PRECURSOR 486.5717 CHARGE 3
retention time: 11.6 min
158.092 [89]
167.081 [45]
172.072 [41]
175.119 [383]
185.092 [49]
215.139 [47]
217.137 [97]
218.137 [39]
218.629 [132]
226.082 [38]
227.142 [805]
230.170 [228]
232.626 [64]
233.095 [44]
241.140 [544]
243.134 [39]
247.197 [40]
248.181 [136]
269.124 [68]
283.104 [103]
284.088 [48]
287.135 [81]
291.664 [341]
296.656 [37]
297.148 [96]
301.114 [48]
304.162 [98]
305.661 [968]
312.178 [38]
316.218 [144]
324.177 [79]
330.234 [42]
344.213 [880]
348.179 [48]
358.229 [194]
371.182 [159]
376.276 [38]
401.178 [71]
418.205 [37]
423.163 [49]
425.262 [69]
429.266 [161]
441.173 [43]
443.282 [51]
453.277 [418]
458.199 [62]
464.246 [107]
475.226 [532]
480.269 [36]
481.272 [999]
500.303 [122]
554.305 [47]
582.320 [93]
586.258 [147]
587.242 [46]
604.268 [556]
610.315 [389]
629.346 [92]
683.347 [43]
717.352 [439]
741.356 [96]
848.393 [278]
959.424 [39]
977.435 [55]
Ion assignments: 158.092: y1-NH3+; 172.072: internal GN; 175.119: y1+; 215.139: internal LE-CO; 230.170: tag ion; 232.626: b2-NH3++; 241.140: b2++; 243.134: internal LE; 283.104: internal EGN-H2O; 287.135: y2-NH3+; 296.656: b3-H2O++; 297.148: b3-NH3++; 301.114: internal EGN; 304.162: y2+; 305.661: b3++; 316.218: a1+; 344.213: b1+; 371.182: b4++; 401.178: y3-NH3+; 418.205: y3+; 453.277: a2+; 458.199: y4-NH3+; 464.246: b2-NH3+; 475.226: y4+; 481.272: b2+; 582.320: a3+; 586.258: y5-H2O+; 587.242: y5-NH3+; 604.268: y5+; 610.315: b3+; 717.352: y6+; 741.356: b4+; 848.393: y7+; 959.424: y8-H2O+; 977.435: y8+
Peptide matches:
  (tmt)-NHEMLEGNER [99%]
Formula: C56[13C]4H97N18[15N]O21S | Precursor error: +0.1 ppm | Measured neutral mass: 1456.693 Da
Probably mixed in: (tmt)-QAAEM(ox)EELHR [z=3] - 312.178: y2+; 425.262: y3+; 429.266: b2+; 500.303: b3+; 554.305: y4+; 629.346: b4+; 683.347: y5+

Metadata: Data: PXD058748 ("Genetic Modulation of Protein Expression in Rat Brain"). The sample material stems from Rattus norvegicus. Conditions of this sample: material: whole brain. For digestion, trypsin was used. These are HCD spectra acquired on Orbitrap Fusion.